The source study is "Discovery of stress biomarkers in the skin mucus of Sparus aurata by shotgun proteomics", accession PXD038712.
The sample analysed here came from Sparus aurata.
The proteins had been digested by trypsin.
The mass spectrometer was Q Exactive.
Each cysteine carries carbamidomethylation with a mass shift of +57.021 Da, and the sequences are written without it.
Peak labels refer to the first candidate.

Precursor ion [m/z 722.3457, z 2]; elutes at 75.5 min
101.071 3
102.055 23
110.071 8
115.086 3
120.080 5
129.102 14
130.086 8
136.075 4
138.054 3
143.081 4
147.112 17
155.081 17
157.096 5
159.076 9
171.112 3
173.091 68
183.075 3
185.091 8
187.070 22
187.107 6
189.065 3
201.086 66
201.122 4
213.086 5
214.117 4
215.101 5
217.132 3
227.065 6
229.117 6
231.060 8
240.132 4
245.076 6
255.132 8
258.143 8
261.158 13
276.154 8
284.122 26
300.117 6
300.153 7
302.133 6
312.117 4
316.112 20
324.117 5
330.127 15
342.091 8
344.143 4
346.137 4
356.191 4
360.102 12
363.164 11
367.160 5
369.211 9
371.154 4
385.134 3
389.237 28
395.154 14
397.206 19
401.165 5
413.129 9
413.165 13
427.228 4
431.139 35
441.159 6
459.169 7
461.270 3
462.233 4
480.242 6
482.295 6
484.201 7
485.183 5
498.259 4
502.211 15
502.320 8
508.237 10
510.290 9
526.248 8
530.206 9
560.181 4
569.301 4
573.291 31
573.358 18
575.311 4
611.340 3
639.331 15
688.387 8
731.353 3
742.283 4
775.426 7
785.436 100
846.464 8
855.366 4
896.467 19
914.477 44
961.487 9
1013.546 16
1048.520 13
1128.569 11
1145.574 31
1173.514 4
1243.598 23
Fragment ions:
m/z 147.112: y1 +K
m/z 276.154: y2 +E
m/z 389.237: y3 +L
m/z 502.320: y4 +I
m/z 573.358: y5 +A
m/z 688.387: y6 +D
m/z 785.436: y7 +P
m/z 914.477: y8 +E
m/z 1013.546: y9 +V
m/z 1128.569: y10 +D
m/z 1243.598: y11 +D
m/z 201.086: b2 +AE
m/z 316.112: b3 +D
m/z 431.139: b4 +D
m/z 530.206: b5 +V
m/z 129.102: y1-H2O
m/z 130.086: y1-NH3
m/z 258.143: y2-H2O
m/z 896.467: y8-H2O
m/z 183.075: b2-H2O
m/z 413.129: b4-H2O
m/z 173.091: a2
m/z 502.211: a5
m/z 159.076: internal-DA-CO
m/z 185.091: internal-PD-CO
m/z 187.070: internal-DA
m/z 187.107: internal-DV-CO
m/z 201.122: internal-VE-CO
m/z 213.086: internal-PD
m/z 215.101: internal-DV
m/z 227.065: internal-ED-H2O
m/z 229.117: internal-VE
m/z 231.060: internal-DD
m/z 245.076: internal-ED
m/z 284.122: internal-PDA
m/z 300.153: internal-DAI
m/z 330.127: internal-DDV
m/z 342.091: internal-EDD-H2O
m/z 344.143: internal-DVE
m/z 360.102: internal-EDD
m/z 397.206: internal-PDAI
m/z 413.165: internal-EPDA
m/z 459.169: internal-EDDV
m/z 510.290: internal-PDAIL
m/z 639.331: internal-PDAILE
m/z 102.055: immonium E
Best match: AEDDVEPDAILEK
Assignment confidence: very high, 99%
Runners-up: none found
Mods: none; Molecular formula: C61H98N14O26; Theoretical neutral mass: 1442.6777 Da; Mass error: -0.6 ppm; Share of listed intensity explained: 69%; Measured neutral mass: 1442.677 Da